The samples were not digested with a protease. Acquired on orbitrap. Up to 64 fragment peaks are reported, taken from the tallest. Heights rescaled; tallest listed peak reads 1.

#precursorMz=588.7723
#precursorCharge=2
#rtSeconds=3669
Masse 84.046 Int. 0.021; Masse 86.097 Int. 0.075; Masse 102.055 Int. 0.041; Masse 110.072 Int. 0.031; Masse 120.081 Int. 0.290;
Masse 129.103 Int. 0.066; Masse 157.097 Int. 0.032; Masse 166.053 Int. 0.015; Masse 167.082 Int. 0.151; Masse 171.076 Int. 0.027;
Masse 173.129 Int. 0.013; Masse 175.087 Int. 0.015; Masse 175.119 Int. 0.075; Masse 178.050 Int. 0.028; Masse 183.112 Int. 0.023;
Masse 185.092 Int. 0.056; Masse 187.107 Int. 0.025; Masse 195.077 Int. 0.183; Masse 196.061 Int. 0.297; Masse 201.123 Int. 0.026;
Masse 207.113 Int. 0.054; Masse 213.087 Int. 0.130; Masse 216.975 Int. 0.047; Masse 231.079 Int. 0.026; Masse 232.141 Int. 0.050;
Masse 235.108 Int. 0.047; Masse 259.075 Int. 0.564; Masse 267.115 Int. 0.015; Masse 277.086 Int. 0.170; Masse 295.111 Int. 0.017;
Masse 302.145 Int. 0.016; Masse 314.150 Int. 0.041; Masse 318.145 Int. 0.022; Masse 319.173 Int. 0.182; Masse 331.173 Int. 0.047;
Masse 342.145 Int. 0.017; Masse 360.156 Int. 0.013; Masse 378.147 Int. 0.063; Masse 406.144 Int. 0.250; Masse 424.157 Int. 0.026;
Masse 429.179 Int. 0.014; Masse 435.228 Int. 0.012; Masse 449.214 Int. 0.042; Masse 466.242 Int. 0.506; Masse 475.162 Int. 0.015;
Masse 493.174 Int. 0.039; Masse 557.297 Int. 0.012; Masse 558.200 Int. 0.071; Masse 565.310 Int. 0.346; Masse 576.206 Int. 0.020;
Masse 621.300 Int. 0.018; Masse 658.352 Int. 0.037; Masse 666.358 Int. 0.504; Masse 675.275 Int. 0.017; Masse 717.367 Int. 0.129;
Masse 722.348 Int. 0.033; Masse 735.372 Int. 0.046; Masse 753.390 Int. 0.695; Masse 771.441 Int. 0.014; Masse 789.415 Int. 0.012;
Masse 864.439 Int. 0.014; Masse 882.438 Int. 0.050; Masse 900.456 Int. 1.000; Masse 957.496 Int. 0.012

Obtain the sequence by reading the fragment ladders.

Converting the precursor at m/z 588.7723 (2+) to neutral mass gives 1175.530 Da.

y series (read from the C-terminus; start 19.018, water plus a proton):
y1 175.119: +156.101 = R
y2 232.141: +57.022 = G
y3 319.173: +87.032 = S
y4 466.242: +147.069 = F
y5 565.310: +99.068 = V
y6 666.358: +101.048 = T
y7 753.390: +87.032 = S
y8 900.456: +147.066 = F
From the last y ion to the whole peptide (MH+): 276.08 = a gap consistent with E + M(+15.99)

Start at 1.007 (a proton) and follow the b series from the N-terminus:
b2 277.086: +276.079 = a gap consistent with E + M(+15.99)
b3 424.157: +147.071 = F

Together the steps give <gap 276.079>FSTVFSGR, with each open stretch written as its mass.

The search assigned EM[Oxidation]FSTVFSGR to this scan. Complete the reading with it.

The gap of 276.079 is EM[Oxidation], calculated 276.078.
The whole peptide comes to 1175.528 Da, against 1175.530 measured.

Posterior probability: 0.99
Peak assignments: {"imm. E-H2O": 84.046, "a1+": 102.055, "imm. F": 120.081, "internal-TV-CO": 173.129, "y1+": 175.119, "internal-TV-H2O": 183.112, "internal-TV": 201.123, "internal-FS-CO": 207.113, "b2-CH4SO+": 213.087, "y2+": 232.141, "internal-FS": 235.108, "b2-H2O+": 259.075, "internal-M[Oxidation]F-CO": 267.115, "b2+": 277.086, "internal-M[Oxidation]F": 295.111, "y3-NH3+": 302.145, "y3+": 319.173, "b3-CH4SO+": 360.156, "b3-H2O+": 406.144, "b3+": 424.157, "internal-FSTV": 435.228, "y4-NH3+": 449.214, "y4+": 466.242, "b4-H2O+": 493.174, "y5+": 565.310, "y6+": 666.358, "y7+": 753.390, "y8+": 900.456}